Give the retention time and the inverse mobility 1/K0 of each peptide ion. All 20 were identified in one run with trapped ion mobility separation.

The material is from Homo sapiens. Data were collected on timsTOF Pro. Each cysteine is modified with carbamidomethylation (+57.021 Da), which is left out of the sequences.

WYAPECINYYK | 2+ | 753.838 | 59.1 min | 0.992
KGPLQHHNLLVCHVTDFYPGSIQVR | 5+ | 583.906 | 58.0 min | 0.906
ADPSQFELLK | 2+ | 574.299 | 57.6 min | 0.889
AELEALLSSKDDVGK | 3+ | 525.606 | 53.4 min | 0.851
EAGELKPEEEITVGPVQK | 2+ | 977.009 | 48.8 min | 1.154
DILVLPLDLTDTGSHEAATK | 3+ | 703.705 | 85.0 min | 0.965
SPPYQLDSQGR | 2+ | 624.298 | 32.3 min | 0.892
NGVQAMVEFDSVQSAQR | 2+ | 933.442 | 59.1 min | 1.113
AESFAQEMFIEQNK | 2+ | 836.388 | 62.5 min | 1.050
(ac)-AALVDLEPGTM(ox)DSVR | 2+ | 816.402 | 63.6 min | 1.081
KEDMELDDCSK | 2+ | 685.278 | 22.5 min | 0.930
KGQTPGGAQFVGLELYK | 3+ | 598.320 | 58.4 min | 0.900
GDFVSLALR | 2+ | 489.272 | 62.5 min | 0.855
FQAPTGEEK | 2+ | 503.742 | 24.9 min | 0.840
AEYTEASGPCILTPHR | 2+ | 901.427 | 43.6 min | 1.099
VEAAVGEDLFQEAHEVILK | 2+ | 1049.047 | 81.7 min | 1.312
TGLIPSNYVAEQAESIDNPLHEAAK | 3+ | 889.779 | 75.3 min | 1.059
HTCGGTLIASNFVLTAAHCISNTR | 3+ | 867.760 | 74.3 min | 1.082
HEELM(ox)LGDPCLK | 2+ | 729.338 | 44.4 min | 0.982
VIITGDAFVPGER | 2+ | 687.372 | 60.4 min | 0.974